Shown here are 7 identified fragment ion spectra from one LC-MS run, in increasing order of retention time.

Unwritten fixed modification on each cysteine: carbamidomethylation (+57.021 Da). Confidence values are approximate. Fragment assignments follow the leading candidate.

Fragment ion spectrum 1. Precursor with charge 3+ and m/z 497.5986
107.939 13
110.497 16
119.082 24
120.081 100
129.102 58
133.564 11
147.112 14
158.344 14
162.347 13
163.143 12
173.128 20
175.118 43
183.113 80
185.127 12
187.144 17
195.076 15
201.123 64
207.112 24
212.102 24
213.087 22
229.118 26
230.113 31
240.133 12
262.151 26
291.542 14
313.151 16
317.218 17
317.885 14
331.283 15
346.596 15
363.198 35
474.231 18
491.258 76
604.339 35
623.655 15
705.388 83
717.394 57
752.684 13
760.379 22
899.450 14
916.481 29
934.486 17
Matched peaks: 175.118 is y1+, 201.123 is a2+, 229.118 is b2+, 262.151 is y2+, 363.198 is y3+, 474.231 is y4-NH3+, 491.258 is y4+, 604.339 is y5+, 705.388 is y6+, 916.481 is y8-H2O+, 934.486 is y8+
Assignment: EVVTQTQTLQTSR, 0.99
Formula: C61H107N19O24; Mass error: +0.2 ppm; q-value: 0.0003; Protein: Keratin, type I cytoskeletal 13-like (LOC115575999, A0A671WCZ8)

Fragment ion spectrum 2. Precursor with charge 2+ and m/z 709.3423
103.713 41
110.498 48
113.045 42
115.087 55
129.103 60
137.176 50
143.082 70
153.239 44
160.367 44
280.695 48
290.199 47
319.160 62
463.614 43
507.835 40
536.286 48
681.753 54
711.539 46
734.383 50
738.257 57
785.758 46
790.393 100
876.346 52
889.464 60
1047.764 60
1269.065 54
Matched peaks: 115.087 is a2+, 129.103 is y1-H2O+, 143.082 is b2+, 319.160 is y3+, 790.393 is y8+, 889.464 is y9+
Assignment: AAEEQVASEAIGDK, 0.90
Formula: C58H96N16O25; Mass error: -2.3 ppm; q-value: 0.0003; Protein: E3 ubiquitin/ISG15 ligase TRIM25-like (LOC115584521, A0A671TI31)

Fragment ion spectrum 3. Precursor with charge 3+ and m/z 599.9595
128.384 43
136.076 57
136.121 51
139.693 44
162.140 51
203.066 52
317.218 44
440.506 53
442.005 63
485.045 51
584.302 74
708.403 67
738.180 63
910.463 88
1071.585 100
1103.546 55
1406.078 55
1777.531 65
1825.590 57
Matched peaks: 136.076 is Y immonium, 203.066 is b2+, 584.302 is y10++, 708.403 is y5+, 910.463 is y7+
Assignment: SDLNNSGSLSDYELRK, 0.90
Formula: C74H120N22O30; Mass error: +1.4 ppm; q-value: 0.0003; Protein: Calpain-1 catalytic subunit-like (LOC115594561, A0A671TZG3)

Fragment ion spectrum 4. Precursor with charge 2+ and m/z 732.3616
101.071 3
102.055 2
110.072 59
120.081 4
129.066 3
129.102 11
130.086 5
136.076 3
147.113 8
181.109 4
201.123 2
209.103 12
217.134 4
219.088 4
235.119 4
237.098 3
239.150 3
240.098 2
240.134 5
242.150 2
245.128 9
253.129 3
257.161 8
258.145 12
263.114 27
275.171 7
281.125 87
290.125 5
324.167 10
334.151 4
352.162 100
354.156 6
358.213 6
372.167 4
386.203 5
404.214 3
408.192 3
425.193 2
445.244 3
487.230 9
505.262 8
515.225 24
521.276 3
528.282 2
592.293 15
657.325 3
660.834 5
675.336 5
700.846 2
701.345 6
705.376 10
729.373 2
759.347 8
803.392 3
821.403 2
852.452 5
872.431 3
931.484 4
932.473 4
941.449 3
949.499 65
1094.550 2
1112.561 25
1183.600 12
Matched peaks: 101.071 is Q immonium, 102.055 is E immonium, 110.072 is H immonium, 120.081 is F immonium, 129.102 is y1-H2O+, 130.086 is y1-NH3+, 136.076 is Y immonium, 147.113 is y1+, 181.109 is internal HA-CO, 201.123 is internal LS, 209.103 is internal HA, 217.134 is internal PF-CO, 245.128 is internal PF, 253.129 is a2+, 257.161 is y2-H2O+, 258.145 is y2-NH3+, 263.114 is b2-H2O+, 275.171 is y2+, 281.125 is b2+, 324.167 is a3+, 334.151 is b3-H2O+, 352.162 is b3+, 358.213 is internal PFL, 372.167 is internal HAY, 386.203 is y3-H2O+, 404.214 is y3+, 408.192 is internal YPF, 445.244 is internal PFLS, 487.230 is a4+, 505.262 is y4+, 515.225 is b4+, 521.276 is internal YPFL, 592.293 is y5+, 660.834 is y11++, 675.336 is internal PFLSTE, 705.376 is y6+, 759.347 is b6+, 852.452 is y7+, 872.431 is b7+, 931.484 is y8-H2O+, 932.473 is y8-NH3+, 941.449 is b8-H2O+, 949.499 is y8+, 1094.550 is y9-H2O+, 1112.561 is y9+, 1183.600 is y10+
Assignment: [+42.0106]-THAYPFLSTEQK, 0.99
Formula: C67H98N16O21; Mass error: -0.4 ppm; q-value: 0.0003; Protein: Fructose-bisphosphate aldolase (ALDOA, A0A671VEZ0)

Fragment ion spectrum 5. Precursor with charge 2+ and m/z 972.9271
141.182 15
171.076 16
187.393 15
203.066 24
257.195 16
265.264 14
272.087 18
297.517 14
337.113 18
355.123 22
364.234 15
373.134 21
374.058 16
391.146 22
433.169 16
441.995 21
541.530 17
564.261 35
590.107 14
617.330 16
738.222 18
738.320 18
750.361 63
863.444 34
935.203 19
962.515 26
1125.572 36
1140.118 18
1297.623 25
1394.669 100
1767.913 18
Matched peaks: 203.066 is b2+, 272.087 is b3-H2O+, 373.134 is b4-H2O+, 391.146 is b4+, 433.169 is internal PGDY, 564.261 is y5+, 750.361 is y7+, 863.444 is y8+, 962.515 is y9+, 1125.572 is y10+, 1297.623 is y12+, 1394.669 is y13+
Assignment: DSSTCPGDYVLSVSENSK, 0.99
Formula: C79H125N21O34S; Mass error: -1.1 ppm; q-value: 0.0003; Protein: V-crk avian sarcoma virus CT10 oncogene homolog-like (CRKL, A0A671X5C2)

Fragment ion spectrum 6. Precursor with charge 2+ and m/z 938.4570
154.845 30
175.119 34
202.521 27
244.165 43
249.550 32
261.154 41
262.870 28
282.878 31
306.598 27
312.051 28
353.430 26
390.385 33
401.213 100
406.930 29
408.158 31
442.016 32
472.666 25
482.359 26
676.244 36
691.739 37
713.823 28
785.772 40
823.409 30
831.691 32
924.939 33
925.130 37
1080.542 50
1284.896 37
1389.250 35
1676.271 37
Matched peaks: 175.119 is y1+, 401.213 is y3+, 408.158 is b3+, 823.409 is y7+, 1080.542 is y10+
Assignment: FMEFQLVTGGLHDPER, 0.90
Formula: C84H126N22O25S; Mass error: +0.5 ppm; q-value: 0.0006; Protein: Desmoplakin b (LOC115591463, A0A671W225)

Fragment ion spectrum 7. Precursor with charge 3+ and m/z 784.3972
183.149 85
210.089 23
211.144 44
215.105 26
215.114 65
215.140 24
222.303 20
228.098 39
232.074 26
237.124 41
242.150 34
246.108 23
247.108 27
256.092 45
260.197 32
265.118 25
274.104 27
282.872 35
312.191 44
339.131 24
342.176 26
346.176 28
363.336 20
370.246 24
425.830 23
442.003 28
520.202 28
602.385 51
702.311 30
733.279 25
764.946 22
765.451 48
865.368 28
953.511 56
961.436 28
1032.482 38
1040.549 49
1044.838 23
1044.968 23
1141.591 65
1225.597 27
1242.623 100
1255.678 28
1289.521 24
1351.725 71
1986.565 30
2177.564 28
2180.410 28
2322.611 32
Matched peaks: 246.108 is a3+, 256.092 is b3-H2O+, 260.197 is y2+, 274.104 is b3+, 312.191 is internal PLT, 370.246 is y3-H2O+, 520.202 is b5-H2O+, 602.385 is y5+, 765.451 is y6+, 953.511 is y8+, 1040.549 is y9+, 1141.591 is y10+, 1351.725 is y12+
Assignment: DGTYTVTYVPLTSGMYTLQLK, 0.90
Formula: C107H167N23O34S; Mass error: -2.9 ppm; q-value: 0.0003; Protein: Filamin B (FLNB, A0A671XTP3)

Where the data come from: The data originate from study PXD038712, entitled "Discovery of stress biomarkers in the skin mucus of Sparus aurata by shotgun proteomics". The biological material was derived from Sparus aurata. Proteolysis: trypsin. What were the spectra measured on? Q Exactive.